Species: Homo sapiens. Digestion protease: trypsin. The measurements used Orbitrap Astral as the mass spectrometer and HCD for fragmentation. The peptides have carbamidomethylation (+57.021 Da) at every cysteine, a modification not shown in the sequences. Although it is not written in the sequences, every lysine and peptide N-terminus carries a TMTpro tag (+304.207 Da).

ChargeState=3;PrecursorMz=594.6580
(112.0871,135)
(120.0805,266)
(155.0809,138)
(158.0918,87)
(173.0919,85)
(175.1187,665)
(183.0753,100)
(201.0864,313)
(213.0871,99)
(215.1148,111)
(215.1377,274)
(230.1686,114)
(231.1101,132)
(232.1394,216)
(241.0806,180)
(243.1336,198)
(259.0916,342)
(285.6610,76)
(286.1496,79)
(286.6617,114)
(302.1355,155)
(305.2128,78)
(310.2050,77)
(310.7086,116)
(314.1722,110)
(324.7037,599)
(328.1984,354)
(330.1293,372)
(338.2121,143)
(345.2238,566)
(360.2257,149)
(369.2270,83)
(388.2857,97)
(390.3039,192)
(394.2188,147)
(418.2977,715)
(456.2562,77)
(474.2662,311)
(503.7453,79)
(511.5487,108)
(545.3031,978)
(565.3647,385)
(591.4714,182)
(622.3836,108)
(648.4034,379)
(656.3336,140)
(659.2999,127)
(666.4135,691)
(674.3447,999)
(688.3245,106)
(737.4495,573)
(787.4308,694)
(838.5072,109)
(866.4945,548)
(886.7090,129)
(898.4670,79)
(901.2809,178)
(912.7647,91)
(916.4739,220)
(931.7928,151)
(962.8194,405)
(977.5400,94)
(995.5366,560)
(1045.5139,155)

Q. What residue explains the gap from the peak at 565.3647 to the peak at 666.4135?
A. Between the peaks lies a gap of 101.0488, matching threonine (T), for which the residue mass is 101.0477.

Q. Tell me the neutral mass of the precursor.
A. Applying (m/z − 1.00728) × 3 yields 1780.952 Da.

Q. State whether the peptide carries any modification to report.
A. No.

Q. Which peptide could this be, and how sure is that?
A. IFTAEELEAEIGR
How sure: almost certain

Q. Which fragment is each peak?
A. 175.12 = y(1); 232.14 = y(2); 345.22 = y(3); 474.27 = y(4); 545.30 = y(5); 674.34 = y(6); 787.43 = y(7); 394.22 = y(7)²⁺; 916.47 = y(8); 1045.51 = y(9); 418.30 = b(1); 565.36 = b(2); 666.41 = b(3); 737.45 = b(4); 866.49 = b(5); 995.54 = b(6); 158.09 = y(1)-NH3; 215.11 = y(2)-NH3; 328.20 = y(3)-NH3; 456.26 = y(4)-H2O; 656.33 = y(6)-H2O; 898.47 = y(8)-H2O; 648.40 = b(3)-H2O; 390.30 = a(1); 155.08 = internal-TA-H2O; 173.09 = internal-TA; 183.08 = internal-AE-H2O; 201.09 = internal-AE; 215.14 = internal-EL-CO; 241.08 = internal-EE-H2O; 243.13 = internal-EL; 259.09 = internal-EE; 302.14 = internal-TAE; 314.17 = internal-LEA; 330.13 = internal-AEE; 112.09 = imm(R-NH3); 120.08 = imm(F); 305.21 = cleaved tag

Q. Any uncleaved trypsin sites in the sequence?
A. No site was missed.

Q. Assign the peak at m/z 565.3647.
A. mz=565.3647; ion=b(2); description=the first 2 residues (IF), charge 1+